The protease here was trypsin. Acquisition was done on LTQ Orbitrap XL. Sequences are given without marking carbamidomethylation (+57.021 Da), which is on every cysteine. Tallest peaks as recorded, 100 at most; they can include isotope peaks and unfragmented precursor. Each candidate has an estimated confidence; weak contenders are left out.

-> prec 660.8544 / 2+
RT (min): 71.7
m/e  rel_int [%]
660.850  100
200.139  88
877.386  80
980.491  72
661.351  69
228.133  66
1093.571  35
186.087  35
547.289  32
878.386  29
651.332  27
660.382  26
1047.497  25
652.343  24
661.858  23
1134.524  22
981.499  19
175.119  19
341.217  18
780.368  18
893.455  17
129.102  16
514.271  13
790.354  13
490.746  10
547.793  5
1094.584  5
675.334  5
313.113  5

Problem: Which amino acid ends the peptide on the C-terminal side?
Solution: The residue is arginine (R).

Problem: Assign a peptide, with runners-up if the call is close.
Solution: NLLSLEHHTTR (0.99)

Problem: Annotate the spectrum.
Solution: y1 (175.119), a2 (200.139), b2 (228.133), b3 (341.217), y8^2 (490.746), y4 (514.271), y9^2 (547.289), y9^2 13C (547.793), y5 (651.332), prec^2 (660.850), prec^2 13C (661.351), prec^2 13C2 (661.858), y6 (780.368), y7 (893.455), y8 (980.491), y8 13C (981.499), y9 (1093.571), y9 13C (1094.584)
Apparently also in the isolation window: ANSGLSDEEIER (2+), giving b2 (186.087), y6 (790.354), y7 (877.386), y9 (1047.497), y10 (1134.524)